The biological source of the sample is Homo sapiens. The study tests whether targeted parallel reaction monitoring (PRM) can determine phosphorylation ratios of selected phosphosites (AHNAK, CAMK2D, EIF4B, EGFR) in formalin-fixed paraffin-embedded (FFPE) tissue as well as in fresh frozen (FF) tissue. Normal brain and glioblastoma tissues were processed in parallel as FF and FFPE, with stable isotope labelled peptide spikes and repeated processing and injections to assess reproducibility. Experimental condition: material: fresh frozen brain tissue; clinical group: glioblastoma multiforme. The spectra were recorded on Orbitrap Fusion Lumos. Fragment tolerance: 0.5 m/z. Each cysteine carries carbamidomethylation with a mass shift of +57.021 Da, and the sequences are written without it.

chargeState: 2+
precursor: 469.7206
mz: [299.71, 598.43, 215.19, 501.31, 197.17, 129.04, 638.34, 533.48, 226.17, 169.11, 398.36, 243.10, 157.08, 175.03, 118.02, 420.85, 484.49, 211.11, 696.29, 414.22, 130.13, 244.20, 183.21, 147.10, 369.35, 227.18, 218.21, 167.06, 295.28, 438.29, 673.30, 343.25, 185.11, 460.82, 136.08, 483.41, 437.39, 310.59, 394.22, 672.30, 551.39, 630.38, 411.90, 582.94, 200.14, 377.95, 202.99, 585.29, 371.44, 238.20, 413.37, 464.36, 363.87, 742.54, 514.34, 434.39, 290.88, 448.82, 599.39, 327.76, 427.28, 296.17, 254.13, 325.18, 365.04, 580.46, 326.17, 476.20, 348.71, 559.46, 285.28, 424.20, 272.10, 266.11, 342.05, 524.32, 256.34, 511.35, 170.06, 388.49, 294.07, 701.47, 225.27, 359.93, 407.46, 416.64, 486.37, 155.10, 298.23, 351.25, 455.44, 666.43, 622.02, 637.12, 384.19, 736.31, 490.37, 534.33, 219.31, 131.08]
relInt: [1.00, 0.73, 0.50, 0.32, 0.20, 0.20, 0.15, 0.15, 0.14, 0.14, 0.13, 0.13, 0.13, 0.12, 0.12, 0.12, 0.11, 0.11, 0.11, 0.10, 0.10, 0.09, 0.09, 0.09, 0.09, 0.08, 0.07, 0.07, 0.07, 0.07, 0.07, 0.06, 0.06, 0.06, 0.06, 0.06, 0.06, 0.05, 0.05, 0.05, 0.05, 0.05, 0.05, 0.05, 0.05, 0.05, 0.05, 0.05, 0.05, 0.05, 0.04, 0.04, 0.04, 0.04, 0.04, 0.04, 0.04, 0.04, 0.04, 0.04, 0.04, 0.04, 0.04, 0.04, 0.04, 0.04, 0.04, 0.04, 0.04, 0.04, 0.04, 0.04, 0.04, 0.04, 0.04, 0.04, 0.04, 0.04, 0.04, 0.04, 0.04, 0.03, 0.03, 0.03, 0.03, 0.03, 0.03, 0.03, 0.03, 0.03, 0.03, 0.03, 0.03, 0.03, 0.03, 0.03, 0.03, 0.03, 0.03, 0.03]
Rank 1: ELPSAVS(+79.97)R (99%)
Molecular formula: C36H64N11O16P
Calculated monoisotopic mass: 937.4270 Da
Intensity explained: 41%
Protein's organism: Homo sapiens
Neutral mass: 937.427 Da
Peaks accounted for: 157.08 -> y1-H2O, 175.03 -> y1, 215.19 -> a2, 243.10 -> b2, 299.71 -> y6-H3PO4 2+, 342.05 -> y2, 343.25 -> y3-H3PO4, 414.22 -> y4-H3PO4, 420.85 -> prec-H3PO4 2+, 427.28 -> b4, 501.31 -> y5-H3PO4, 598.43 -> y6-H3PO4, 599.39 -> y6-H3PO4 isotope, 666.43 -> b7-H3PO4, 696.29 -> y6